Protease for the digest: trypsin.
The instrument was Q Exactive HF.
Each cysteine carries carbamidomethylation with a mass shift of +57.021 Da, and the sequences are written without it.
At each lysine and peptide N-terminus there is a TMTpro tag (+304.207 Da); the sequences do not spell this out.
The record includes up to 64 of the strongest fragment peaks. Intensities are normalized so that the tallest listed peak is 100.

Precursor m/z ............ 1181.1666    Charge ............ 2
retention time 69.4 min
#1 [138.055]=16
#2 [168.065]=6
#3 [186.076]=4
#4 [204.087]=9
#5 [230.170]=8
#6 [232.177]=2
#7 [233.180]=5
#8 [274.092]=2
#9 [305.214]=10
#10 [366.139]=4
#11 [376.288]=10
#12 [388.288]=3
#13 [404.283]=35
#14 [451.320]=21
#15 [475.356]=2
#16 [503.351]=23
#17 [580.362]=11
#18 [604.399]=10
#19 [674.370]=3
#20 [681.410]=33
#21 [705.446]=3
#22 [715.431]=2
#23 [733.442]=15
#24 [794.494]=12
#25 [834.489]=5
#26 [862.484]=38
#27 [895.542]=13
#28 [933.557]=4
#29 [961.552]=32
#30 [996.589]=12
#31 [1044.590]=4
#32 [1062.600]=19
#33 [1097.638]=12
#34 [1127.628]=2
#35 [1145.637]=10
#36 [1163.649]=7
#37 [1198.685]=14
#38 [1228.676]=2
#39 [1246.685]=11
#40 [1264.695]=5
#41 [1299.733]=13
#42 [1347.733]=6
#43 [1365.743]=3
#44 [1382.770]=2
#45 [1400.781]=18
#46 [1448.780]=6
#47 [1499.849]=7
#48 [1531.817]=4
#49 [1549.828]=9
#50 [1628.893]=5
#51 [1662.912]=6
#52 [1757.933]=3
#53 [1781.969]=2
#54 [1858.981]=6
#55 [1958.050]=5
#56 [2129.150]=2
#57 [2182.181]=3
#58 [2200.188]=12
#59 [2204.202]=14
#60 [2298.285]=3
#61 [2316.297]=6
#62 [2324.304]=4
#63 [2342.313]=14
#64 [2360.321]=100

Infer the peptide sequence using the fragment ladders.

Precursor m/z 1181.1666 at 2+ works out to 2360.319 Da neutral mass.

y series, C-terminal end first, starting from the mass of water plus a proton (19.018):
y1 451.320: +432.302 = K(+304.21)
y2 580.362: +129.042 = E
y3 681.410: +101.048 = T
y4 794.494: +113.084 = L/I
y5 895.542: +101.048 = T
y6 996.589: +101.047 = T
y7 1097.638: +101.049 = T
y8 1198.685: +101.047 = T
y9 1299.733: +101.048 = T
y10 1400.781: +101.048 = T
y11 1499.849: +99.068 = V
y12 1628.893: +129.044 = E
y13 1757.933: +129.040 = E
y14 1858.981: +101.048 = T
y15 1958.050: +99.069 = V
From the final y ion to the full peptide (MH+): 403.28 = V with the terminal +304.21

Series: b; read from: N-terminus; start: a proton (1.007):
b1 404.283: +403.276 = V with the terminal +304.21
b2 503.351: +99.068 = V
b3 604.399: +101.048 = T
b4 733.442: +129.043 = E
b5 862.484: +129.042 = E
b6 961.552: +99.068 = V
b7 1062.600: +101.048 = T
b8 1163.649: +101.049 = T
b9 1264.695: +101.046 = T
b10 1365.743: +101.048 = T
b ion 1781.969: +416.226 = a gap that this step does not resolve
MH+ less water exceeds the last b ion by 561.35, corresponding to possibly E + K(+304.21) (order not shown)

The sequence assigned to this spectrum is VVTEEVTTTTTTITEK, and its computed mass is 2360.318 Da. Telling L from I takes more than these masses.

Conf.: secure, 99%
Ions assigned:
mz,ion
305.214,whole tag
376.288,a(1)
404.283,b(1)
451.320,y(1)
475.356,a(2)
503.351,b(2)
580.362,y(2)
604.399,b(3)
681.410,y(3)
705.446,a(4)
715.431,b(4)-18
733.442,b(4)
794.494,y(4)
834.489,a(5)
862.484,b(5)
895.542,y(5)
933.557,a(6)
961.552,b(6)
996.589,y(6)
1044.590,b(7)-18
1062.600,b(7)
1097.638,y(7)
1145.637,b(8)-18
1163.649,b(8)
1198.685,y(8)
1246.685,b(9)-18
1264.695,b(9)
1299.733,y(9)
1347.733,b(10)-18
1365.743,b(10)
1382.770,y(10)-18
1400.781,y(10)
1448.780,b(11)-18
1499.849,y(11)
1549.828,b(12)-18
1628.893,y(12)
1662.912,b(13)-18
1757.933,y(13)
1781.969,b(14)
1858.981,y(14)
1958.050,y(15)